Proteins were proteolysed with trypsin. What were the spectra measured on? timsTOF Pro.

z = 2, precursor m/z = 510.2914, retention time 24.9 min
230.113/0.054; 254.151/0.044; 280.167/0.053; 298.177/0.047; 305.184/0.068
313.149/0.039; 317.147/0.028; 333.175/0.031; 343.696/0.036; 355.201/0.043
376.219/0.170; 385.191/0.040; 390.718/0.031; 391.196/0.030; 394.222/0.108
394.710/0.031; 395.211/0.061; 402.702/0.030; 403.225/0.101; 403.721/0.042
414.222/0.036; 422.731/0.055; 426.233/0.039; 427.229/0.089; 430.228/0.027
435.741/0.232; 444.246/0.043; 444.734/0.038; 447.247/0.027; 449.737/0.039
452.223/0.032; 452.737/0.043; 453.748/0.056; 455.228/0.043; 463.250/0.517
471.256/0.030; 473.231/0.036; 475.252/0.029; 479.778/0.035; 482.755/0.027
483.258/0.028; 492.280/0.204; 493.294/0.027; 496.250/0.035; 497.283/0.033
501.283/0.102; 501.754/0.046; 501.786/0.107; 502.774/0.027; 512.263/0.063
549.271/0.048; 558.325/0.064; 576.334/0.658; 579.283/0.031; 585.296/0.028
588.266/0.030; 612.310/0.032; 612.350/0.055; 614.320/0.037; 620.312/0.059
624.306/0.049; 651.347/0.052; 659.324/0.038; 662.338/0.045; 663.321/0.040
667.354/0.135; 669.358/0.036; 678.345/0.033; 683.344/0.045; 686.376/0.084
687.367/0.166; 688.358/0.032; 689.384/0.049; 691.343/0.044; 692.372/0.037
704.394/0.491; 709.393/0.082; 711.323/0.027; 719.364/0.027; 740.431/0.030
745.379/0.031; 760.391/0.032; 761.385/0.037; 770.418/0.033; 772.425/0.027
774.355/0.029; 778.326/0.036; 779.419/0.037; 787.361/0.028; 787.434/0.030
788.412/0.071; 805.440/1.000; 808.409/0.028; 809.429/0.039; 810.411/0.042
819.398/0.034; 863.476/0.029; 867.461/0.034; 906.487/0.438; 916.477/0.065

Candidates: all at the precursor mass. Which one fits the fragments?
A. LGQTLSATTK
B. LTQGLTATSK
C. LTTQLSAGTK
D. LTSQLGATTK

C; LTTQLSAGTK.

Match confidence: 99%
Fragment assignments: 305.18 [y3] | 376.22 [y4] | 463.25 [y5] | 576.33 [y6] | 704.39 [y7] | 805.44 [y8] | 403.23 [y8²⁺] | 906.49 [y9] | 453.75 [y9²⁺] | 444.25 [b4] | 772.43 [b8] | 558.33 [y6-H2O] | 686.38 [y7-H2O] | 687.37 [y7-NH3] | 343.70 [y7-H2O²⁺] | 787.43 [y8-H2O] | 788.41 [y8-NH3] | 394.22 [y8-H2O²⁺] | 394.71 [y8-NH3²⁺] | 298.18 [b3-H2O] | 426.23 [b4-H2O] | 501.28 [precursor-H2O²⁺] | 230.11 [internal TQ] | 317.15 [internal SAGT] | 430.23 [internal TQLS] | 501.79 [precursor-H2O²⁺ iso1]